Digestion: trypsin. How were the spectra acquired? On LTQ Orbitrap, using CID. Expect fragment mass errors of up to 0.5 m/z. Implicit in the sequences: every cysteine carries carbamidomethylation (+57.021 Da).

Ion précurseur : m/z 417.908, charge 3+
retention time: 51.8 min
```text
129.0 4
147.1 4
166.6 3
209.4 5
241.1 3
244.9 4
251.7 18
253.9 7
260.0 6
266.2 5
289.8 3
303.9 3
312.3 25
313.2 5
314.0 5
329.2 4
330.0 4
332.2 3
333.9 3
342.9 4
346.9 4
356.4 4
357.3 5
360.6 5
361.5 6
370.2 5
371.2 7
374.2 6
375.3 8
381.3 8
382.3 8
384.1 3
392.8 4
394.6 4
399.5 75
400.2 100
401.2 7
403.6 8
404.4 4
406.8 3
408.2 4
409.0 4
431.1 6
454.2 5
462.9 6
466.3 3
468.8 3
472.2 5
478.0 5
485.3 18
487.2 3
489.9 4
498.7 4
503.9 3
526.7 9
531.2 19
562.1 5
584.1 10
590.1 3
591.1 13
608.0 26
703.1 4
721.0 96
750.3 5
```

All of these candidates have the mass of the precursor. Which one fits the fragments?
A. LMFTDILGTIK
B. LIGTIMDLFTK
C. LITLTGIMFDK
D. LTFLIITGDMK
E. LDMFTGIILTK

LMFTDILGTIK, candidate A.

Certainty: 0.99
Ion assignments: y1 (147.1), b2 (244.9), y2 (260.0), y5 (531.2), b5 (608.0), b6 (721.0)